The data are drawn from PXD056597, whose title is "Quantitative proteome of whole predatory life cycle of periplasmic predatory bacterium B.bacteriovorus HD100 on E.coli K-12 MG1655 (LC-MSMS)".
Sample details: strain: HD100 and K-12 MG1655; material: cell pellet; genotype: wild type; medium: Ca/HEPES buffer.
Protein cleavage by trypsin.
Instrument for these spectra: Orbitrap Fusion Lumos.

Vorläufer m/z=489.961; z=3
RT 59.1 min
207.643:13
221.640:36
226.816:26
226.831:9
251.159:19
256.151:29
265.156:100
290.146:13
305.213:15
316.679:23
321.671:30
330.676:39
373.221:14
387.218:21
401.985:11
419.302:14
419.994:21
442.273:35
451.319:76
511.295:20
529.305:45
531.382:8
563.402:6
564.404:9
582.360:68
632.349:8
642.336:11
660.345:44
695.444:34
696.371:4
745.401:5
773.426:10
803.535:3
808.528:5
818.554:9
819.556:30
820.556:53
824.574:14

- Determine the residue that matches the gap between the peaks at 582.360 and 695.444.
  The spacing of 113.084 matches leucine or isoleucine (L/I), whose residue mass is 113.084.

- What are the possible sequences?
  (tmtpro)-HSMILMK(tmtpro)
Posterior probability: 99%

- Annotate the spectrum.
  221.640: b1²⁺
256.151: b2-H2O²⁺
265.156: b2²⁺
305.213: tag ion
321.671: b3-H2O²⁺
330.676: b3²⁺
387.218: b4²⁺
442.273: b1
451.319: y1
511.295: b2-H2O
529.305: b2
582.360: y2
632.349: a3
642.336: b3-H2O
660.345: b3
695.444: y3
773.426: b4
808.528: y4

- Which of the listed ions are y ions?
  y1, y2, y3 and y4.

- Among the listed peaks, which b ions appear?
  b1, b2, b3 and b4.

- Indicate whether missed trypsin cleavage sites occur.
  No missed cleavages.